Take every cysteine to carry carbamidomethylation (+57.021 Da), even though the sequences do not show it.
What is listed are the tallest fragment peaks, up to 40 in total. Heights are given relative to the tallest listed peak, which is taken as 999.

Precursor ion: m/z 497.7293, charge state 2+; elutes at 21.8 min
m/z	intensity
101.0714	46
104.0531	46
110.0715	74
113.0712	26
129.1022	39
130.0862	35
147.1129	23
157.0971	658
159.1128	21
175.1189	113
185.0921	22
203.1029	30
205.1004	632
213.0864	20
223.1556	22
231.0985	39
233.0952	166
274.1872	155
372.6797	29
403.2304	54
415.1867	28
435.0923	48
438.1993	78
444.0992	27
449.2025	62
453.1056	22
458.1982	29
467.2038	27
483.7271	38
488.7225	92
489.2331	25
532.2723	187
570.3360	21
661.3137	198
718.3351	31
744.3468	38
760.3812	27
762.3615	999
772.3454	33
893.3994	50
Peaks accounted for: {"y1": 175.1189, "y2": 274.1872, "y3": 403.2304, "y4": 532.2723, "y5": 661.3137, "y6": 762.3615, "y7": 893.3994, "b2": 233.0952, "y6-H2O": 744.3468, "y6-H2O^2": 372.6797, "y7-H2O^2": 438.1993, "a2": 205.1004, "p-H2O^2": 488.7225, "int(TE-CO)": 203.1029, "int(TE-H2O)": 213.0864, "int(TE)": 231.0985, "immonium M": 104.0531}
Best hit: TMTEEEVR
Confidence in the match: high, 99%
Precursor mass error: +0.3 ppm
Bond coverage: 7 of 7
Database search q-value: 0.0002
Protein match: CELF family protein, putative (BN1205_059020, A0A0F7UNU4)
Position in protein: 147-154
Species: Toxoplasma gondii

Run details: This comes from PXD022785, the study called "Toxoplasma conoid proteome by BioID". The sample was obtained from Toxoplasma gondii RH. About 2 billion tachyzoites given 150 µM biotin for 24 h, lysed in RIPA, streptavidin magnetic bead enrichment, on-bead trypsin digestion, C18 desalting; nano-UPLC C18 30-min gradient, Q Exactive DDA top-20 HCD, positive mode. The sample: strain: RH Δku80 TATi; material: tachyzoites; treatment: biotin; dose: 150 µM; time: 24 h; medium: ED1 medium in human foreskin fibroblasts; extract: streptavidin pulldown. The peptides come from proteins digested with trypsin. Data acquired on Q Exactive.